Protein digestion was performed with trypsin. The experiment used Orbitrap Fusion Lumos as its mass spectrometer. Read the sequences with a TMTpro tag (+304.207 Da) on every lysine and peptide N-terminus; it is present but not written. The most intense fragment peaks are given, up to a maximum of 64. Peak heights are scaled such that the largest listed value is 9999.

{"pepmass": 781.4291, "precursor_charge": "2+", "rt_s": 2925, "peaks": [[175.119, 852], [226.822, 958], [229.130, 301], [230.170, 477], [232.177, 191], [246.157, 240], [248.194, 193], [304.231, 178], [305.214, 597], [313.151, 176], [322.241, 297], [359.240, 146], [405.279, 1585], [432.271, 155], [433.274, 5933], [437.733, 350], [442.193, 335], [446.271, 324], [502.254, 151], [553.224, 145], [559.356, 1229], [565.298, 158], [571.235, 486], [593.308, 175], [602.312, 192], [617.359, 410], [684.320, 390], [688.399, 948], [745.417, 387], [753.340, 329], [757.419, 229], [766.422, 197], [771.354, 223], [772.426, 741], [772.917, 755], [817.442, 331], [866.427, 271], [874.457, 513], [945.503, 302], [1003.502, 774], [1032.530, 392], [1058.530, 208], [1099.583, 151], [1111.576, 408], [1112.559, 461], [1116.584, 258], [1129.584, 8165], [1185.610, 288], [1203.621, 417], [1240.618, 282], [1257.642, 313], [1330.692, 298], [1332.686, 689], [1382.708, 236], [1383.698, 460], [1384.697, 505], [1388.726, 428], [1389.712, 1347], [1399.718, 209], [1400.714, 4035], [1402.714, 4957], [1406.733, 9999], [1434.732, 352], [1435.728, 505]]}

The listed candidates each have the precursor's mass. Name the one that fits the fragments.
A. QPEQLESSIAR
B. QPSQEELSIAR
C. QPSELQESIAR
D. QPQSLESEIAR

Answer: B, QPSQEELSIAR. Ion matches (b and y): 10 for A, 18 for B, 12 for C and 10 for D.

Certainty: near certain, 99%
Marked peaks:
175.119  y1
229.130  y2-NH3
246.157  y2
305.214  intact tag
313.151  internal-PSQ
359.240  y3
405.279  a1
433.274  b1
442.193  internal-PSQE
446.271  y4
559.356  y5
565.298  y10^2+
571.235  internal-PSQEE
617.359  b3
684.320  internal-PSQEEL
688.399  y6
745.417  b4
772.426  p-H2O^2+
772.917  p-NH3^2+
817.442  y7
874.457  b5
945.503  y8
1003.502  b6
1032.530  y9
1111.576  y10-H2O
1112.559  y10-NH3
1116.584  b7
1129.584  y10
1185.610  b8-H2O
1203.621  b8